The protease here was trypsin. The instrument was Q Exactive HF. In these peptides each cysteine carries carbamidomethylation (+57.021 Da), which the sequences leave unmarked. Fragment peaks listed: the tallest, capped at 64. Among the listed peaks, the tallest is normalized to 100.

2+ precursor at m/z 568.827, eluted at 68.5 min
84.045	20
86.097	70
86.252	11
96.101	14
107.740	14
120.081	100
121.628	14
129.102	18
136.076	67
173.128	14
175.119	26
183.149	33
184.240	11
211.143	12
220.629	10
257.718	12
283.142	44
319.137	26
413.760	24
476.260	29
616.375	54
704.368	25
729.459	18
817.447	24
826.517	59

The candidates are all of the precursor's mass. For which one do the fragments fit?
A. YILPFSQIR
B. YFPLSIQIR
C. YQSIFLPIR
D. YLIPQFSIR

B, i.e. YFPLSIQIR. Compare the matched b and y ions: 1 for A, 5 for B, 1 for C and 1 for D.

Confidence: very strong
Marked peaks: 84.045 imm Q-NH3, 86.097 imm L/I, 120.081 imm F, 136.076 imm Y, 175.119 y1, 183.149 internal PL-CO, 211.143 internal PL, 283.142 a2, 413.760 y7²⁺, 616.375 y5, 729.459 y6, 826.517 y7